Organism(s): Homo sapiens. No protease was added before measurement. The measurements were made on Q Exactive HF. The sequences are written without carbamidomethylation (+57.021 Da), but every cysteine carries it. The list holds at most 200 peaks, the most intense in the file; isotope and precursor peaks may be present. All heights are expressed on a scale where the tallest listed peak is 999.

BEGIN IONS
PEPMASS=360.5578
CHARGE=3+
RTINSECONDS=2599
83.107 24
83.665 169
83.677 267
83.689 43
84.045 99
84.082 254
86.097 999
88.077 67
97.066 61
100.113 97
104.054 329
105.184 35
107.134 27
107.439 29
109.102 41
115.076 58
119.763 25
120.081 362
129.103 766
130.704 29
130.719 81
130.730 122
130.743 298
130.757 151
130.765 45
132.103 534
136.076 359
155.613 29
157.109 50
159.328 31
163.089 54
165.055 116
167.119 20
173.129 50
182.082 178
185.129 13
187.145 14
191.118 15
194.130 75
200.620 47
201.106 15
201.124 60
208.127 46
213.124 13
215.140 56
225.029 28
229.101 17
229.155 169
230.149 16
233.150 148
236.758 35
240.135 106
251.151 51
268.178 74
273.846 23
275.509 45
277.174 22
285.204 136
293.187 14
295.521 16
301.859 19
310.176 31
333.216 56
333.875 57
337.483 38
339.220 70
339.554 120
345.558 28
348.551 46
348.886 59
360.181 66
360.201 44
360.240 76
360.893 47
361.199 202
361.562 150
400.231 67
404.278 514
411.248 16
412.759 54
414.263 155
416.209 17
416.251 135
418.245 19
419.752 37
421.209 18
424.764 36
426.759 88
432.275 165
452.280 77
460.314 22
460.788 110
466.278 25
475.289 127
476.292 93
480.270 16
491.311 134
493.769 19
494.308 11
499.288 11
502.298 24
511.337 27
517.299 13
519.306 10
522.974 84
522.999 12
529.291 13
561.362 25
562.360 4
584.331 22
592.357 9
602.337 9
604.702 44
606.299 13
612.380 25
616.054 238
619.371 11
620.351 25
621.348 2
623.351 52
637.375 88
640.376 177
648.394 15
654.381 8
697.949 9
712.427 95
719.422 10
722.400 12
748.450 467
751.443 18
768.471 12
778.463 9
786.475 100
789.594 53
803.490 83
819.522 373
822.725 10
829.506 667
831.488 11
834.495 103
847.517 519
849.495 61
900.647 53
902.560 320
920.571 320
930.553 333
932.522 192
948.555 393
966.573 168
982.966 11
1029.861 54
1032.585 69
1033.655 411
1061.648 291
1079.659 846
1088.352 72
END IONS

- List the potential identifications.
  RKFSTKVTL
Confidence: secure
Alternative assignments: -

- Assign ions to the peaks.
  84.082: immonium K-17
86.097: immonium L/I
120.081: immonium F
132.103: y1
208.127: b3-17(2+)
215.140: y2-18
233.150: y2
251.151: b4-18(2+)
268.178: b2-17
285.204: b2
404.278: a3
414.263: b3-18
416.251: int(STKV)
432.275: b3
460.314: y4
466.278: b8-17(2+)
491.311: a4
519.306: b4
561.362: y5
562.360: y5 13C
592.357: a5
602.337: b5-18
620.351: b5
648.394: y6
748.450: b6
819.522: a7
829.506: b7-18
847.517: b7
930.553: b8-18
1079.659: parent